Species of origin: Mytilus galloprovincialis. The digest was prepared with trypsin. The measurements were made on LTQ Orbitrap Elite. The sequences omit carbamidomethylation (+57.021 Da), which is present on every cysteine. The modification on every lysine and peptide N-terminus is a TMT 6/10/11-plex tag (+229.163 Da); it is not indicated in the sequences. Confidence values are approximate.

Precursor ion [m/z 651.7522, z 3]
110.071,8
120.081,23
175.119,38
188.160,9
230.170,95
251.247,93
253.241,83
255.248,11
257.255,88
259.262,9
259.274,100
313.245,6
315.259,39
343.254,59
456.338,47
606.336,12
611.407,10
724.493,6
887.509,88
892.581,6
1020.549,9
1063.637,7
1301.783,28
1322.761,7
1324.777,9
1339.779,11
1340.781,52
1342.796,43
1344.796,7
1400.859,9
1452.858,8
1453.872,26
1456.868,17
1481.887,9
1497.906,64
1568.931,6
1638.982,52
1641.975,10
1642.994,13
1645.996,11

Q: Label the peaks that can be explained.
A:
y(1)+ +R: 175.119
y(5)+: 606.336
y(8)+ +PAI: 887.509
y(10)+ +GK: 1301.783
y(11)+ +V: 1400.859
y(12)+ +P: 1497.906
b(1)+ +I: 343.254
b(2)+ +L: 456.338
a(1)+: 315.259
internal PVGK: 611.407
immonium F: 120.081
whole tag: 230.170

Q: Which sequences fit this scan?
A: ILPVGKPAIGNFLR
Confidence: 99%

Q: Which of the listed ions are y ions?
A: y1, y5, y8, y10, y11 and y12.

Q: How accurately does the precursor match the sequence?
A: A theoretical m/z of 651.7520 puts the error at +0.4 ppm.

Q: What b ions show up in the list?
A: b1 and b2.

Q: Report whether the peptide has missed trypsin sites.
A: Zero missed sites.